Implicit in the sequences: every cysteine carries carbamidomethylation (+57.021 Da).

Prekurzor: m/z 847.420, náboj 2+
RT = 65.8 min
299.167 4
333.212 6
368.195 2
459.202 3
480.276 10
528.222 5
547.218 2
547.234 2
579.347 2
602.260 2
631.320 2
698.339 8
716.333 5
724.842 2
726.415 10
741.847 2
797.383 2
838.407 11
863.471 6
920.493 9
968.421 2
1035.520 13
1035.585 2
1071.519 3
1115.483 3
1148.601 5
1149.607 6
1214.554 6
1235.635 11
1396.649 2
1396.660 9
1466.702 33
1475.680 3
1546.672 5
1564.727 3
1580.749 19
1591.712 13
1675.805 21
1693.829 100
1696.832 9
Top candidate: LNACSLDGHFVFSVK
Reliability: 0.99
Next best: n/a
Mods: only the fixed ones | Molecular formula: C76H116N20O22S | Intensity explained: 75% | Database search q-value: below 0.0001 | Neutral mass: 1692.825 Da
What each peak is: 1693.829 p | 1466.702 y13 | 1580.749 y14 | 1035.520 y9 | 838.407 p-H2O^2 | 1235.635 y11 | 480.276 y4 | 726.415 y6 | 920.493 y8 | 698.339 y12^2 | 863.471 y7 | 333.212 y3 | 1149.607 y10 isotope | 1214.554 b11 | 1148.601 y10 | 528.222 b5-H2O | 299.167 b3 | 459.202 b4 | 1115.483 b10 | 968.421 b9 | 579.347 y5

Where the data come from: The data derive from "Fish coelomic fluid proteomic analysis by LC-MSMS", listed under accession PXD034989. The peptides come from proteins digested with trypsin. Acquisition was done on timsTOF Pro.